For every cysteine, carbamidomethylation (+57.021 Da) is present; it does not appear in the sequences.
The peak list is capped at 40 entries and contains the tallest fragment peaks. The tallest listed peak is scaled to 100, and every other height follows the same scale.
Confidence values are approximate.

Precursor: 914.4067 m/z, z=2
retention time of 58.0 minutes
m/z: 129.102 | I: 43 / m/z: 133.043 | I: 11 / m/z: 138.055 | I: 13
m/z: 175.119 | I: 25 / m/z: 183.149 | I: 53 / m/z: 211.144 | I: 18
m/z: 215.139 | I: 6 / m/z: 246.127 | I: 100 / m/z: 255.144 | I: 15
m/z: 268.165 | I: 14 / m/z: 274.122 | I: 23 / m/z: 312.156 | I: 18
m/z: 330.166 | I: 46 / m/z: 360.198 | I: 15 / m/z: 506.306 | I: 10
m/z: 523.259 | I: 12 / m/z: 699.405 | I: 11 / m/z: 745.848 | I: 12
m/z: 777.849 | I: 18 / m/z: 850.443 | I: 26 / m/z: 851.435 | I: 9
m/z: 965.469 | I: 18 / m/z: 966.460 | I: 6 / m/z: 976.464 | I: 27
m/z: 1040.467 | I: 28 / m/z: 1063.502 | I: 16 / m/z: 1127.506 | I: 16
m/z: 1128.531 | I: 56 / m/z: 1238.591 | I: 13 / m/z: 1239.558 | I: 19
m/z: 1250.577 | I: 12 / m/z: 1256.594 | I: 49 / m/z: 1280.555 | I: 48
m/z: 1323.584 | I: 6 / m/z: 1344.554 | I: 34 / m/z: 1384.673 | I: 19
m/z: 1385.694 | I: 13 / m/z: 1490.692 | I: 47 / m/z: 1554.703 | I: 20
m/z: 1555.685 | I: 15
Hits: {"CIPIGCSPCM[+15.9949]IYGQR": 0.99}
Molecular formula: C75H122N22O23S4
From protein: Uncharacterized protein (DPMN_031324, A0A9D4RH80)
Position in protein: 678-692
Precursor neutral mass: 1826.799 Da
Order taken from the database: C1-I2, P3-I4, G5-C6, P8-I11, G13-Q14
Peak assignments: 246.127 a2; 1280.555 y11-CH4SO; 1490.692 y13-CH4SO; 1344.554 y11; 1040.467 y8; 976.464 y8-CH4SO; 175.119 y1; 274.122 b2; 1554.703 y13; 777.849 y13++; 1063.502 y9-CH4SO; 1127.506 y9; 360.198 y3; 268.165 internal PIG; 523.259 y4; 745.848 y13-CH4SO++; 133.043 a1

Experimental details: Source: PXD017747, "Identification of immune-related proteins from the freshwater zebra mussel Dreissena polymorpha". Organism(s): Dreissena polymorpha. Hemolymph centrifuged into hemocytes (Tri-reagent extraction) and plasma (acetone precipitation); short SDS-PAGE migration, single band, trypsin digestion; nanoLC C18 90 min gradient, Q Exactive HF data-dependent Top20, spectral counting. The protein sample was treated with trypsin for digestion. The spectra were recorded on Q Exactive HF.